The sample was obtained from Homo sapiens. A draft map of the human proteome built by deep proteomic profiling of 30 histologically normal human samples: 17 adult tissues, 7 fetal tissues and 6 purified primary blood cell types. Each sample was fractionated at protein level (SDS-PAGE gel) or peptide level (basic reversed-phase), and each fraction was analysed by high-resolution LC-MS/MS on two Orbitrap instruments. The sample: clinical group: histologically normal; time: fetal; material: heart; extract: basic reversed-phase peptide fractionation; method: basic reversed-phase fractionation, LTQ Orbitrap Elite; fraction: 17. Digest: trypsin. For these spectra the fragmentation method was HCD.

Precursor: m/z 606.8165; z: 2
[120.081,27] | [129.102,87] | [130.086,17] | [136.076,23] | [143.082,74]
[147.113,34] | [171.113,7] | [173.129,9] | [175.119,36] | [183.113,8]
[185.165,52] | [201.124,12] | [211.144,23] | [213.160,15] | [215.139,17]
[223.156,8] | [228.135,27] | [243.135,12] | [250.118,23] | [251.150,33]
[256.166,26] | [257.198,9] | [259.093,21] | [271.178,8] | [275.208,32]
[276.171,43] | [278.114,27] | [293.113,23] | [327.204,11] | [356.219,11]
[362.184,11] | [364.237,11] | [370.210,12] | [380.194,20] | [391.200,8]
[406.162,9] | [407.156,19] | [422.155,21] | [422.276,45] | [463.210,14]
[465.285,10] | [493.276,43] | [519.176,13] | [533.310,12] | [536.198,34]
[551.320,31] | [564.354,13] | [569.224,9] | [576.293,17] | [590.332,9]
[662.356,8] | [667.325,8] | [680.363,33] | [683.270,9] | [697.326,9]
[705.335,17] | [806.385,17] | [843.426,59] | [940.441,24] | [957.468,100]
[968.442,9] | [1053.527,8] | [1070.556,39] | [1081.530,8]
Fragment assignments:
ion	m/z
immonium F	120.081
y1-H2O	129.102
y1-NH3	130.086
immonium Y	136.076
b1	143.082
y1	147.113
internal IN	228.135
internal NY-CO	250.118
b2	256.166
y2-H2O	257.198
internal EE	259.093
y2	275.208
internal FK	276.171
internal NY	278.114
internal YE	293.113
b3	370.210
internal INY	391.200
internal EEF	406.162
internal NYE	407.156
internal YEE	422.155
y3	422.276
y4-H2O	533.310
internal NYEE	536.198
y4	551.320
internal YEEF	569.224
y5-H2O	662.356
y5	680.363
y6	843.426
y7-NH3	940.441
y7	957.468
y8-NH3	1053.527
y8	1070.556
Putative IDs:
  [Carbamyl]-VINYEEFKK, 0.99
Modifications: carbamylation on the N-terminus; Chemical formula: C56H85N13O17; Mass error: -0.2 ppm; Organism: Homo sapiens; Measured neutral mass: 1211.618 Da; Residues the ladder does not order: none